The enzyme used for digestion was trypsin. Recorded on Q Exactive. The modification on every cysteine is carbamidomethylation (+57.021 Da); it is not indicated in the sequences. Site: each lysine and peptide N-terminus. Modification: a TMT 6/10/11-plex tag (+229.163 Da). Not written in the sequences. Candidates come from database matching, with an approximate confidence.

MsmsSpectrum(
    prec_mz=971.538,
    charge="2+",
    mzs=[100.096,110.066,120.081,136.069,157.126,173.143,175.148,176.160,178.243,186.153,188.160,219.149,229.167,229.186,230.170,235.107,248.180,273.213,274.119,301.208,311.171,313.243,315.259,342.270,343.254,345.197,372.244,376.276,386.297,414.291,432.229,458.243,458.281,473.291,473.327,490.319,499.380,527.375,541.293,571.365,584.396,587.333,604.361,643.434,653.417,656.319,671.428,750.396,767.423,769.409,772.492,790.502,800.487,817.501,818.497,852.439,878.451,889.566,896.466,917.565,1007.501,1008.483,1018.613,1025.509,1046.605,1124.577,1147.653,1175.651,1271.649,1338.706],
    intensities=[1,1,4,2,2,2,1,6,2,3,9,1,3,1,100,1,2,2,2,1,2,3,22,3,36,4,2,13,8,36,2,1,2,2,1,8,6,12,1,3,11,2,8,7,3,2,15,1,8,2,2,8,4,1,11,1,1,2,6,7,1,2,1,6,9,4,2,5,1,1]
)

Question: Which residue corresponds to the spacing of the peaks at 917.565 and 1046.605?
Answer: It works out to 129.040, which fits glutamate (E) (residue mass 129.043).

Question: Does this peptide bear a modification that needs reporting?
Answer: None.

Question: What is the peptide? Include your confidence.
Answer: LALGSFVEEYNNK (0.99)

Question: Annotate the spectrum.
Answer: 376.276 = y(1), 490.319 = y(2), 604.361 = y(3), 767.423 = y(4), 896.466 = y(5), 1025.509 = y(6), 1124.577 = y(7), 1271.649 = y(8), 343.254 = b(1), 414.291 = b(2), 527.375 = b(3), 584.396 = b(4), 671.428 = b(5), 818.497 = b(6), 917.565 = b(7), 1046.605 = b(8), 1175.651 = b(9), 1338.706 = b(10), 473.291 = y(2)-NH3, 587.333 = y(3)-NH3, 750.396 = y(4)-NH3, 878.451 = y(5)-H2O, 1007.501 = y(6)-H2O, 1008.483 = y(6)-NH3, 653.417 = b(5)-H2O, 800.487 = b(6)-H2O, 315.259 = a(1), 386.297 = a(2), 499.380 = a(3), 643.434 = a(5), 790.502 = a(6), 889.566 = a(7), 1018.613 = a(8), 1147.653 = a(9), 235.107 = int. SF, 120.081 = Imm-F, 230.170 = cleaved tag

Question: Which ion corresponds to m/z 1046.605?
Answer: For m/z 1046.605, the assignment is b(8): the first 8 residues (LALGSFVE), charge 1+.

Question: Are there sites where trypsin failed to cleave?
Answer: None were missed.

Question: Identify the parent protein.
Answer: DDB1- and CUL4-associated factor 7 (DCAF7, P61962), residues 34 to 46.